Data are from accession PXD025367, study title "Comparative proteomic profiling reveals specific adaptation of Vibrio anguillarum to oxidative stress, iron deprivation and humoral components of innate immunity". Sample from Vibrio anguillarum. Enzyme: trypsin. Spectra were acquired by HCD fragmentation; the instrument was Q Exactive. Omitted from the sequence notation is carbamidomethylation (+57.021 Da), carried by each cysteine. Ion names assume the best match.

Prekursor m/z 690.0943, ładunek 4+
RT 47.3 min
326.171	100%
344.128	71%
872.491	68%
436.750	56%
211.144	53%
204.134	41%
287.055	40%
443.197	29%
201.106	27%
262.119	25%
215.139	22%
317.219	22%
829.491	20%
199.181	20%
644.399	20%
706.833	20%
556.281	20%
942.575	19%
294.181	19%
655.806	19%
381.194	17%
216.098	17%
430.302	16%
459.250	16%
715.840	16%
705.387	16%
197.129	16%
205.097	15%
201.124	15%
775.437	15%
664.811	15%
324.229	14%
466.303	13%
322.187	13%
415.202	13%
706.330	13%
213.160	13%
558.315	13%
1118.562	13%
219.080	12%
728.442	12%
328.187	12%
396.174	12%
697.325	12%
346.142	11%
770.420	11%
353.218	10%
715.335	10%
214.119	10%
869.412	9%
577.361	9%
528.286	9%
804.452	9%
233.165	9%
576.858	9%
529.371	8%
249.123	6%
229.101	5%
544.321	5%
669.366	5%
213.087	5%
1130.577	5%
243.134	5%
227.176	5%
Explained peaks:
ion	m/z
y2 +GK	204.13
y3 +L	317.22
y4 +L	430.30
y5 +V	529.37
y6 +D	644.40
y7 +M	775.44
y8 +P	872.49
y8++	436.75
y10 +DM	1118.56
b2 +EL	243.13
b11++	664.81
b12++ +T	715.34
b3-H2O	353.22
b4-H2O	466.30
b11-H2O++	655.81
b12-H2O++	706.33
a2	215.14
int PID	326.17
int DVL	328.19
int DMP	344.13
int MDV	346.14
int PMDV	443.20
int PMDVL	556.28
int PMDVLL	669.37
b12-H2O++ isotope	706.83
b12++ isotope	715.84
Peptide: ELKLEDSHFDNTPIDMPMDVLLGK (0.90)
Formula: C121H193N29O40S2
Calculated mass: 2756.3401 Da
Precursor mass error: +2.9 ppm
Share of listed intensity explained: 54%
Backbone bonds with an ion: 11 of 23
Protein's organism: Vibrio anguillarum